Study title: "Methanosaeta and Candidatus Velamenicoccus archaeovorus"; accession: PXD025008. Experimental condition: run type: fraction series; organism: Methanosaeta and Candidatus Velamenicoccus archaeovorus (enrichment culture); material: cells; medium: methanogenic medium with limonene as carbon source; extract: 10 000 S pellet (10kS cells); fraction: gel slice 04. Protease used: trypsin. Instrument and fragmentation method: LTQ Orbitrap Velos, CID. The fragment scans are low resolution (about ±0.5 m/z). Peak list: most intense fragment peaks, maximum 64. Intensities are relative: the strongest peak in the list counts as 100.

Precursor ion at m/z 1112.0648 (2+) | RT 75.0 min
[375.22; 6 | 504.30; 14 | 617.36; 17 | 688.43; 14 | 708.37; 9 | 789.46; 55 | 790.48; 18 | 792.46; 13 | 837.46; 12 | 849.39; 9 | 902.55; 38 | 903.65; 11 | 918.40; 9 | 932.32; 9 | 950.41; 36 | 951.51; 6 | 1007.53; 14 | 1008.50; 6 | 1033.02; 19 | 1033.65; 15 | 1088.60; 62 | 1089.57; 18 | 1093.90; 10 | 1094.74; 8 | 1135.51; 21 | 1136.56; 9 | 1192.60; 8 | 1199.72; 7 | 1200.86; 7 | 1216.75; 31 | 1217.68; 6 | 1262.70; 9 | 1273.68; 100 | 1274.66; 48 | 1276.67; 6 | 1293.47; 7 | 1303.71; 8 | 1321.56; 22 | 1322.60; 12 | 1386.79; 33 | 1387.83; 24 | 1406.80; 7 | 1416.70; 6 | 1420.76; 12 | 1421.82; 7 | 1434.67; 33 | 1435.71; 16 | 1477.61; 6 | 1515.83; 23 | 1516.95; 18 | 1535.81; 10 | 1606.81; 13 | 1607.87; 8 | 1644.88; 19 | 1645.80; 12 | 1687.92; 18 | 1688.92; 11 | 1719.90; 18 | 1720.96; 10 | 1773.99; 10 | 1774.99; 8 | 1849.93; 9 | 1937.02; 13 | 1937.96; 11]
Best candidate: SAKYEEELGQWITAIESIR - very strong, 99%
Monoisotopic mass: 2222.1219 Da; Precursor mass error: -3.1 ppm; Intensity explained: 84%; Bond coverage: 15 of 18
Peak assignments:
mz,ion
375.22,y3
504.30,y4
617.36,y5
688.43,y6
789.46,y7
902.55,y8
1088.60,y9
1216.75,y10
1273.68,y11
1386.79,y12
1515.83,y13
1644.88,y14
1773.99,y15
1937.02,y16
1033.02,y17^2
708.37,b6
837.46,b7
950.41,b8
1007.53,b9
1135.51,b10
1321.56,b11
1434.67,b12
1535.81,b13
1606.81,b14
1719.90,b15
1199.72,y10-NH3
932.32,b8-H2O
1416.70,b12-H2O
1406.80,a12
790.48,y7 M+1
903.65,y8 M+1
951.51,b8 M+1
1008.50,b9 M+1
1089.57,y9 M+1
1136.56,b10 M+1
1217.68,y10 M+1
1274.66,y11 M+1
1322.60,b11 M+1
1387.83,y12 M+1
1435.71,b12 M+1
1516.95,y13 M+1
1607.87,b14 M+1
1645.80,y14 M+1
1720.96,b15 M+1
1774.99,y15 M+1
1937.96,y16 M+1